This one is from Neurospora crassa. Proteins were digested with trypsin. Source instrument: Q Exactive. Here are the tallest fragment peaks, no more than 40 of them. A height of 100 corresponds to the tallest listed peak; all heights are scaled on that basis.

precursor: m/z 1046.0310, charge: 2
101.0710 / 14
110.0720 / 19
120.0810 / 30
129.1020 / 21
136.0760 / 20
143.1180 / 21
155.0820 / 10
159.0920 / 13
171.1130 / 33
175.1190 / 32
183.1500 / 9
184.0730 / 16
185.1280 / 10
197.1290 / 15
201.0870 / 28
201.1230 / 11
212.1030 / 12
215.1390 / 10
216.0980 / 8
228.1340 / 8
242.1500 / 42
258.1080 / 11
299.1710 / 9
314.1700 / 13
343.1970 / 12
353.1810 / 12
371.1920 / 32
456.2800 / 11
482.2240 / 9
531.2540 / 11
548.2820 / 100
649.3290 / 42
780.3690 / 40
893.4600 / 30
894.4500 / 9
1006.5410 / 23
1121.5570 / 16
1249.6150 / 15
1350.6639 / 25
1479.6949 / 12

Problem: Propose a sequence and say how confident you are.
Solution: GLAELQETQDLLMTPFER
Confidence in the match: very high, 99%

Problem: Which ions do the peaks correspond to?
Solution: 101.07 [imm Q]; 120.08 [imm F]; 143.12 [a2]; 171.11 [b2]; 175.12 [y1]; 185.13 [int(LA)]; 201.09 [int(AE)]; 242.15 [b3]; 258.11 [int(QE)]; 314.17 [int(LAE)]; 343.20 [a4]; 353.18 [b4-H2O]; 371.19 [b4]; 531.25 [y4-NH3]; 548.28 [y4]; 649.33 [y5]; 780.37 [y6]; 893.46 [y7]; 1006.54 [y8]; 1121.56 [y9]; 1249.62 [y10]; 1350.66 [y11]; 1479.69 [y12]

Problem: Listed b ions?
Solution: b2, b3 and b4.